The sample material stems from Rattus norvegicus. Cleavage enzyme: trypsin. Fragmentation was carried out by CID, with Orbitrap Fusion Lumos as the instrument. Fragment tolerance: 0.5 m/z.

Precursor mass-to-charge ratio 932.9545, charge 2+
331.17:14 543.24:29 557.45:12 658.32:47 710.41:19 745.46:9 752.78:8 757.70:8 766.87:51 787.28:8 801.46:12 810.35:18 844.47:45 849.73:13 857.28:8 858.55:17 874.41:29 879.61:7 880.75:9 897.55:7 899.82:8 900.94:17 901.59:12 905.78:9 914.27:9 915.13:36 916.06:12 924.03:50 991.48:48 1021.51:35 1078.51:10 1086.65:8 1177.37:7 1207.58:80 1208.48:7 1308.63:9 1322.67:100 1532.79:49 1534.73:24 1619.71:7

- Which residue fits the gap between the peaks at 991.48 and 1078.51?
  The distance between the peaks is 87.03, which fits the residue mass of serine (S), 87.03.

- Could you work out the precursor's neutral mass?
  1863.894 Da, the result of (m/z minus 1.00728) times 2.

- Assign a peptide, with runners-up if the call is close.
  (tmt)-TPETSVM(ox)SEDPISNL (0.99)

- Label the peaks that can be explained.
  1322.67 -> b10, 1207.58 -> y11, 924.03 -> precursor-H2O^2+, 1532.79 -> b12, 991.48 -> b7, 658.32 -> y6 or b4, 844.47 -> b6, 1021.51 -> y9, 543.24 -> y5, 874.41 -> y8, 1534.73 -> y14, 331.17 -> b1, 557.45 -> b3, 1078.51 -> b8, 1308.63 -> y12, 745.46 -> b5, 857.28 -> y8-NH3, 787.28 -> y7, 1208.48 -> y11 iso1, 1619.71 -> b13

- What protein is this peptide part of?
  Torsin-1A-interacting protein 1 (Tor1aip1, Q5PQX1), residues 182 to 196.

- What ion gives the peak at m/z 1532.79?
  It is b12 at m/z 1532.79: the first 12 residues (TPETSVMSEDPI), charge 1+.